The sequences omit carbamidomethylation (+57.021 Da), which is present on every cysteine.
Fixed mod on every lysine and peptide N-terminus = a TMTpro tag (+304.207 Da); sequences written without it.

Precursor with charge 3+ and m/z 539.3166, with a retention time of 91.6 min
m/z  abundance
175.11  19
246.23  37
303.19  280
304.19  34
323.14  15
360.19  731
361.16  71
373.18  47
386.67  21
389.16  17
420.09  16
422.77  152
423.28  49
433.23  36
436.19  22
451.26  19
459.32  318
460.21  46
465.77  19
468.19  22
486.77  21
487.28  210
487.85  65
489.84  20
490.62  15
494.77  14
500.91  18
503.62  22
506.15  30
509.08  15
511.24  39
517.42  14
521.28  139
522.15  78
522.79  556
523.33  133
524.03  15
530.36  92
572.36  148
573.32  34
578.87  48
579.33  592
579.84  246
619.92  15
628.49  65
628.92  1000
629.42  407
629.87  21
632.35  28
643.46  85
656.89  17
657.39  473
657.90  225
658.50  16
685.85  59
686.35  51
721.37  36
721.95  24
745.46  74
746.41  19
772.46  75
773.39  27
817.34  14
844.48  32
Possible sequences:
* TPELVEALVGGAR, 0.99
Mods: only the fixed ones; Formula: C65[13C]7H123N17[15N]2O22; Precursor error: +0.9 ppm; Backbone bonds with an ion: 9 of 12; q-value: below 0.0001; Protein match: Ribosomal RNA small subunit methyltransferase I (rsmI, A0A291Q9S1); Species: Streptomyces formicae
Labelled peaks: 628.92 b9 2+, 360.19 y4, 579.33 b8 2+, 522.79 b7 2+, 657.39 b10 2+, 459.32 y5, 303.19 y3, 487.28 b6 2+, 422.77 b5 2+, 572.36 y6, 643.46 y7, 772.46 y8, 745.46 b4, 361.16 y4 M+1, 460.21 y5 M+1, 246.23 y2, 573.32 y6 M+1, 844.48 b5, 632.35 b3, 773.39 y8 M+1, 436.19 y9 2+, 386.67 y8 2+, 746.41 b4 M+1

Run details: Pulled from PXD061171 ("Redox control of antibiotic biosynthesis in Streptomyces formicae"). Origin (species): Streptomyces formicae. Sample details: material: whole-cell biomass; medium: SFM agar; time: 5 days growth. Proteins were cut into peptides with trypsin. The peptide ions were fragmented by CID; the mass spectrometer was Orbitrap Eclipse. Fragment masses are of low resolution, good to about 0.5 m/z.